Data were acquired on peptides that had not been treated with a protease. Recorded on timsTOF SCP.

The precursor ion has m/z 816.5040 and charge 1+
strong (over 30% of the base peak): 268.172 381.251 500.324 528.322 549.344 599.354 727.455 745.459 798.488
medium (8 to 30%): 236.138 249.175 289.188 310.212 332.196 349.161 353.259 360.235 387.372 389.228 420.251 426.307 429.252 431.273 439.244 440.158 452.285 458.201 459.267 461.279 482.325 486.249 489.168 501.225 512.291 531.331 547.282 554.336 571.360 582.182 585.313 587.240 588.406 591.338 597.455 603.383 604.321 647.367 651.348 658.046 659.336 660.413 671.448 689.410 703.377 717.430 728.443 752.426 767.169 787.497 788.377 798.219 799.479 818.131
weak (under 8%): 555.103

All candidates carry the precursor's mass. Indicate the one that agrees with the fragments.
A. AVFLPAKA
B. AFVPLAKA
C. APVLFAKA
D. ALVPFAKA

(C)
In terms of matched b and y ions, the counts are 6 for A, 5 for B, 8 for C and 6 for D.

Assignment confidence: 99%
Fragment annotation:
b(3) 268.172
y(3) 289.188
internal-PVL 310.212
internal-LFA 332.196
a(4) 353.259
internal-VLF 360.235
b(4) 381.251
internal-VLFA 431.273
a(5) 500.324
b(5) 528.322
y(5) 549.344
a(6) 571.360
b(6) 599.354
b(7) 727.455
y(7)-NH3 728.443
y(7) 745.459
p-H2O 798.488
p-NH3 799.479